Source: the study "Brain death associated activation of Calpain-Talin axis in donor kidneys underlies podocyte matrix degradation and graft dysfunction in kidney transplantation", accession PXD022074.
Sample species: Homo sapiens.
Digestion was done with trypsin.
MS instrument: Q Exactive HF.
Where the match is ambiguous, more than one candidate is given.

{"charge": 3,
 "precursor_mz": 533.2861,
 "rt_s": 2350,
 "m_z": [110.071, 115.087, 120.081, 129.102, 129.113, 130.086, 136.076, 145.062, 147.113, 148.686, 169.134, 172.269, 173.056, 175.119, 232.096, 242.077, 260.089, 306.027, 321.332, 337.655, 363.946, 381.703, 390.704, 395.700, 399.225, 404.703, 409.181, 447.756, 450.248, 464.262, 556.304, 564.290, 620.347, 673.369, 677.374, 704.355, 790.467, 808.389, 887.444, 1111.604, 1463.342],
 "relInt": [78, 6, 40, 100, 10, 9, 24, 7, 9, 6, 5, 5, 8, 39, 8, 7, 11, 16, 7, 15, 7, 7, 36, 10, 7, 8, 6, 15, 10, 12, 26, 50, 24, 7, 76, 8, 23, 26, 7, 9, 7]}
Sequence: DGSVKPSHLLNFQR (0.99)
Modified residues: none; Monoisotopic mass: 1596.8372 Da; Explained intensity: 61%; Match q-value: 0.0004; Protein match: Cingulin-like protein 1 (CGNL1, Q0VF96); Residues: 134-147; Organism: Homo sapiens; Neutral mass: 1596.836 Da
Assigned peaks: 175.12 [y1+]; 450.25 [y3+]; 564.29 [y4+]; 677.37 [y5+]; 790.47 [y6+]; 464.26 [y7++]; 1111.60 [y9+]; 556.30 [y9++]; 620.35 [y10++]; 173.06 [b2+]; 260.09 [b3+]; 808.39 [b8+]; 404.70 [b8++]; 242.08 [b3-H2O+]; 395.70 [b8-H2O++]; 145.06 [a2+]; 232.10 [a3+]; 110.07 [Imm-H]; 120.08 [Imm-F]; 129.11 [Imm-R]